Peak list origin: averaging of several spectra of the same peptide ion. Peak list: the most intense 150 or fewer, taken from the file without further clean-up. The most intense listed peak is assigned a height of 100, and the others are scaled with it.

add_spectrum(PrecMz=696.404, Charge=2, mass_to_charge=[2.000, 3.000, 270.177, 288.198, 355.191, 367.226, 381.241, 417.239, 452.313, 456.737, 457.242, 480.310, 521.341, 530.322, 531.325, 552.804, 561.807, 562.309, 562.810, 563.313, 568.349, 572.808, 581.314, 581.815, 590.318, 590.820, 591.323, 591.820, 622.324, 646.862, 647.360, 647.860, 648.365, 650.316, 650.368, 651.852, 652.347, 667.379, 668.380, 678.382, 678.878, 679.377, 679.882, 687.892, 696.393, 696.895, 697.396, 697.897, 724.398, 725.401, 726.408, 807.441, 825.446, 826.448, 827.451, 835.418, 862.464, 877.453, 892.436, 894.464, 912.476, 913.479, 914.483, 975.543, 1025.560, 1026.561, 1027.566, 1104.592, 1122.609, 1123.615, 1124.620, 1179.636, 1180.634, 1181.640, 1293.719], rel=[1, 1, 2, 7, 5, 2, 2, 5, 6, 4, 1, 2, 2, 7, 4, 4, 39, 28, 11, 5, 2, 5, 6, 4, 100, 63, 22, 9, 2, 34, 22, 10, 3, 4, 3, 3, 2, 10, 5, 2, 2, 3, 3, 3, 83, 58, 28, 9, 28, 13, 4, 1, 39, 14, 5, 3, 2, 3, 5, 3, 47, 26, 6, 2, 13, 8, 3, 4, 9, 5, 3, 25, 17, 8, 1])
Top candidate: VLGPLSTGHLELR
Chance of being right: 99%
Mods: none
Intensity explained: 94%
Bond coverage: 11 of 12
Residues the ladder does not order: L12-R13
What each peak is:
m/z 270.18: b3
m/z 288.20: y2
m/z 355.19: internal GPLS
m/z 367.23: b4
m/z 381.24: internal LGPL
m/z 417.24: y3
m/z 452.31: a5
m/z 456.74: y8^2
m/z 457.24: y8^2 13C
m/z 480.31: b5
m/z 530.32: y4
m/z 531.33: y4 13C
m/z 561.81: y10^2
m/z 562.31: y10^2 13C
m/z 562.81: y10^2 13C2
m/z 563.31: y10^2 13C3
m/z 581.31: y11-H2O^2
m/z 581.82: y11-H2O^2 13C
m/z 590.32: y11^2
m/z 590.82: y11^2 13C
m/z 591.32: y11^2 13C2
m/z 591.82: y11^2 13C3
m/z 646.86: y12^2
m/z 647.36: y12^2 13C
m/z 647.86: y12^2 13C2
m/z 648.37: y12^2 13C3
m/z 667.38: y5
m/z 668.38: y5 13C
m/z 696.39: parent^2
m/z 696.90: parent^2 13C
m/z 697.40: parent^2 13C2
m/z 697.90: parent^2 13C3
m/z 724.40: y6
m/z 725.40: y6 13C
m/z 726.41: y6 13C2
m/z 807.44: y7-H2O
m/z 825.45: y7
m/z 826.45: y7 13C
m/z 827.45: y7 13C2
m/z 862.46: b9
m/z 894.46: y8-H2O
m/z 912.48: y8
m/z 913.48: y8 13C
m/z 914.48: y8 13C2
m/z 975.54: b10
m/z 1025.56: y9
m/z 1026.56: y9 13C
m/z 1027.57: y9 13C2
m/z 1104.59: b11
m/z 1122.61: y10
m/z 1123.62: y10 13C
m/z 1124.62: y10 13C2
m/z 1179.64: y11
m/z 1180.63: y11 13C
m/z 1181.64: y11 13C2

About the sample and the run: Species: Zea mays. The fragments were produced by CID.